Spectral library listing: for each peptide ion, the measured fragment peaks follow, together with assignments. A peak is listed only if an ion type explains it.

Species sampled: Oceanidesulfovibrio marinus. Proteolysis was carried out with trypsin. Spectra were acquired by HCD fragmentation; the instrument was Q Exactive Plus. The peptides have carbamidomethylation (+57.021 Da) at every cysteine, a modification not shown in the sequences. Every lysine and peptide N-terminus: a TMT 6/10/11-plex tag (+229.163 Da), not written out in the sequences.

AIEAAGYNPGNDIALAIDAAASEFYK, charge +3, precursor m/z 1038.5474
230.170	8	intact tag
269.124	10	int(NPG)
300.154	8	int(DIA)
376.275	49	y1+
384.150	55	int(PGND)
497.234	12	int(PGNDI)
539.338	36	y2+
543.333	6	b3+
568.271	21	int(PGNDIA)
614.369	8	b4+
685.406	15	b5+
686.406	37	y3+
742.428	9	b6+
815.449	20	y4+
902.481	41	y5+
905.491	27	b7+
973.518	33	y6+
1019.534	100	b8+
1044.555	20	y7+
1115.591	12	y8+
1230.618	19	y9+
1343.702	12	y10+
1402.677	7	b12+
1414.736	8	y11+
ID confidence: 0.99

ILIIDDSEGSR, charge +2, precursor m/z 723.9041
102.055	9	Imm-E
158.092	11	y1-NH3+
175.119	34	y1+
230.170	100	intact tag
302.146	8	y3-NH3+
315.259	26	a1+
319.172	32	y3+
343.254	54	b1+
456.338	36	b2+
535.246	59	y5+
569.422	26	b3+
650.273	35	y6+
682.507	9	b4+
714.897	16	p-H2O++
797.531	21	b5+
878.384	15	y8+
912.562	25	b6+
991.467	15	y9+
1104.551	28	y10+
1128.642	8	b8+
ID confidence: 0.99

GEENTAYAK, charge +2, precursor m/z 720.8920
230.170	100	intact tag
287.191	12	b1+
376.275	56	y1+
388.239	11	a2+
416.233	36	b2+
447.312	40	y2+
545.276	36	b3+
610.377	35	y3+
659.320	18	b4+
681.412	31	y4+
711.885	37	p-H2O++
712.383	52	p-NH3++
760.364	22	b5+
782.460	18	y5+
831.404	34	b6+
896.503	22	y6+
994.468	33	b7+
1025.548	13	y7+
1065.505	26	b8+
ID confidence: 0.99

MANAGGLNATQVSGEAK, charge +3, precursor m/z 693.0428
101.071	8	Imm-Q
186.087	7	int(AN)
200.139	6	int(LN-CO)
228.134	13	int(LN)
230.113	17	int(TQ)
230.170	21	intact tag
376.275	39	y1+
447.312	45	y2+
546.290	9	b3+
576.355	15	y3+
617.327	12	b4+
633.376	55	y4+
674.349	13	b5+
720.408	100	y5+
731.370	54	b6+
819.477	31	y6+
844.454	34	b7+
947.535	10	y7+
958.497	17	b8+
1029.535	13	b9+
1048.584	6	y8+
1130.582	8	b10+
ID confidence: 0.99